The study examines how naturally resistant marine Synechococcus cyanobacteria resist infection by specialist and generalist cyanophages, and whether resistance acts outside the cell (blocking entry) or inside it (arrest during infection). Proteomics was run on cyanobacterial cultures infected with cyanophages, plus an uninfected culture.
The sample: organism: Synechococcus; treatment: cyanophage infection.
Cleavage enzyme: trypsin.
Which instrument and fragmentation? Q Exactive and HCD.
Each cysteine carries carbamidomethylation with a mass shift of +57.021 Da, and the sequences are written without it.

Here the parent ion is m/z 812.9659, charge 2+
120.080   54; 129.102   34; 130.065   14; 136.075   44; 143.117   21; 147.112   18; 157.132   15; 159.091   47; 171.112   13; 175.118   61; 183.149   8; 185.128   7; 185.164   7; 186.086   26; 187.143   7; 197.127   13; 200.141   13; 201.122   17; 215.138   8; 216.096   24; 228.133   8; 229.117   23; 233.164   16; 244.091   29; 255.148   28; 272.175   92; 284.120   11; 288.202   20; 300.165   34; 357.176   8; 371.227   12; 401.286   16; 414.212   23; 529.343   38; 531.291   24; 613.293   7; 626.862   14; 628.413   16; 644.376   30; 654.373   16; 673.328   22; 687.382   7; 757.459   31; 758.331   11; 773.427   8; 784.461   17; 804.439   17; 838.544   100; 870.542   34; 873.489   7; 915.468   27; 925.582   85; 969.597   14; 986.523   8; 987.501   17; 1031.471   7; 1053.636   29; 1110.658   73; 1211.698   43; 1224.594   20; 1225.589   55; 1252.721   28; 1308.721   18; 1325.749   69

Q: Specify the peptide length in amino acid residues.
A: 14 residues in total.

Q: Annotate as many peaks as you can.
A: y(1) +R = 175.118, y(2) +I = 288.202, y(3) +L = 401.286, y(4) +Q = 529.343, y(5) +V = 628.413, y(7) +PL = 838.544, y(8) +S = 925.582, y(9) +Q = 1053.636, y(10) +G = 1110.658, y(11) +T = 1211.698, y(12) +N = 1325.749, b(3) +WLN = 414.212, y(12)-NH3 = 1308.721, y(12)-H2O 2+ = 654.373, a(2) = 272.175, parent-NH3 2+ = 804.439, int(GQ) = 186.086, int(NT) = 216.096, int(LN) = 228.133, immonium W = 159.091

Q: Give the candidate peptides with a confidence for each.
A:
#1 WLNTGQSPLVQLIR	good, 90%